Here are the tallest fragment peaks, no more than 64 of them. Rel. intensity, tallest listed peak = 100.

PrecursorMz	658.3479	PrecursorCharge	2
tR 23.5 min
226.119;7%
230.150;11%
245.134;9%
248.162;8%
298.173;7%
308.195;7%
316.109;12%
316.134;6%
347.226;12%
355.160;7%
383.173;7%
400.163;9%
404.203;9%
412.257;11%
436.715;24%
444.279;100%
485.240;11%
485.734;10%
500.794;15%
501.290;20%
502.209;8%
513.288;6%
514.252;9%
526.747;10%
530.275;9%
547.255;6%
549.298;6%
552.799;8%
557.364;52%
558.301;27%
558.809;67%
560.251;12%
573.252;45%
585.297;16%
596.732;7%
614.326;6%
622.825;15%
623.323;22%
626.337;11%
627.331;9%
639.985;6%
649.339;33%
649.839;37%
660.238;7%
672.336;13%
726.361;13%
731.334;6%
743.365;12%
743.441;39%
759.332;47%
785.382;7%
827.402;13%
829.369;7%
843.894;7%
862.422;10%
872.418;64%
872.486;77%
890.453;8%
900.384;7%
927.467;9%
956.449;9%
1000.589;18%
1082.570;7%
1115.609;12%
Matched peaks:
| m/z | ion |
|---|---|
| 248.162 | y2+ |
| 347.226 | y3+ |
| 444.279 | y4+ |
| 557.364 | y5+ |
| 743.441 | y6+ |
| 872.486 | y7+ |
| 1000.589 | y8+ |
| 500.794 | y8++ |
| 1115.609 | y9+ |
| 558.301 | y9++ |
| 622.825 | y10++ |
| 316.109 | b3+ |
| 573.252 | b5+ |
| 759.332 | b6+ |
| 872.418 | b7+ |
| 436.715 | b7++ |
| 485.240 | b8++ |
| 585.297 | b10++ |
| 230.150 | y2-H2O+ |
| 549.298 | y9-H2O++ |
| 614.326 | y10-NH3++ |
| 731.334 | a6+ |
| 649.339 | p-H2O++ |
| 649.839 | p-NH3++ |
| 623.323 | y10++ isotope |
Proposed peptide: AEDKEWLPVTK (almost certain, 99%)
Modified residues: none
Elemental formula: C60H94N14O19
Precursor error: -0.5 ppm
Bond coverage: 10 of 10
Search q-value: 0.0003
Protein match: Small ribosomal subunit protein uS5 (RPS2, A0A8D0NC99)
Residues: 132-142
Taxon: Sus scrofa
Neutral mass: 1314.681 Da
Order not fixed by the main ion series: none

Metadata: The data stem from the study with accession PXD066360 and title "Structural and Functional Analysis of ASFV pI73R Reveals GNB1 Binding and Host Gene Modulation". This one is from Sus scrofa domesticus. Experimental condition: strain: WSL (wild boar lung cell line); material: cells; genotype: overexpression of ASFV pI73R-GFP. Enzyme: trypsin. Source instrument: timsTOF Pro.